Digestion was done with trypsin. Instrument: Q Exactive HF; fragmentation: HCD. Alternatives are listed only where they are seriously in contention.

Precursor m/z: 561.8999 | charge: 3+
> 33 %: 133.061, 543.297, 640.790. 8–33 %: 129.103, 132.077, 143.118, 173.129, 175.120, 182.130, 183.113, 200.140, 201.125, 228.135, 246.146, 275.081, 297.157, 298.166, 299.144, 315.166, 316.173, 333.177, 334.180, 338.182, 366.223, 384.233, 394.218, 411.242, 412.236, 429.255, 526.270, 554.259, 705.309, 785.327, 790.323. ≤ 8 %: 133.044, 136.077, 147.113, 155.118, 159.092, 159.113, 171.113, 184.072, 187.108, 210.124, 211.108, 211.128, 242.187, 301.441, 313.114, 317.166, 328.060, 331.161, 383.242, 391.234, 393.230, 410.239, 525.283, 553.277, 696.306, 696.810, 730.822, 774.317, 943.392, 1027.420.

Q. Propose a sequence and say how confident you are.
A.
- NC[+57.0215]EPRPC[+57.0215]SESEYR (confident, 99%)

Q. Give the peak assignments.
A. 133.044 (imm. C(cam)); 136.077 (imm. Y); 175.120 (y1); 275.081 (b2); 338.182 (y2); 554.259 (y4); 640.790 (y10++); 696.306 (y11-H2O++); 696.810 (y11-H2O++ isotope); 705.309 (y11++); 785.327 (y12++); 1027.420 (y8)

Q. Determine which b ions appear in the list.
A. b2.